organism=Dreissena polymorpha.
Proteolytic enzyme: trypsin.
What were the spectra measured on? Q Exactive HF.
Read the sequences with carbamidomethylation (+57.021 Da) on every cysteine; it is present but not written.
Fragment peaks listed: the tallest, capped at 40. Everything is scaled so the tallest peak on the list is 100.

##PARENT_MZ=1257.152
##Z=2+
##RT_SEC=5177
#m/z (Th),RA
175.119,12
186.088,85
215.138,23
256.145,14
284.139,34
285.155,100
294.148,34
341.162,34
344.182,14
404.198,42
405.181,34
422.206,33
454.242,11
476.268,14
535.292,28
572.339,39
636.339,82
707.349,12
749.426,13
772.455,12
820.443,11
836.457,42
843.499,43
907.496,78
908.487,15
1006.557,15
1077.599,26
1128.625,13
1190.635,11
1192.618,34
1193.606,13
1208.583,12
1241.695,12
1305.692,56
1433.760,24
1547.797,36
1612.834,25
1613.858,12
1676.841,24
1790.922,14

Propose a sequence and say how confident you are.
ANVVGPWIENQLDAVASITIQM[Oxidation]K (99%)

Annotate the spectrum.
285.155,b(3)+
186.088,b(2)+
636.339,y(5)+
907.496,y(8)+
1305.692,y(12)+
404.198,y(3)-H2O+
836.457,y(7)+
572.339,y(5)-CH4SO+
1547.797,y(14)+
341.162,internal GPW
405.181,y(3)-NH3+
1192.618,y(11)+
294.148,y(2)+
284.139,internal PW
422.206,y(3)+
535.292,y(4)+
1077.599,y(10)+
1433.760,y(13)+
1676.841,y(15)+
215.138,internal IT
1006.557,y(9)+
256.145,internal PW-CO
1128.625,y(11)-CH4SO+
749.426,y(6)+
772.455,y(7)-CH4SO+
707.349,b(7)-NH3+
1208.583,b(11)+
454.242,internal GPWI
820.443,b(8)-NH3+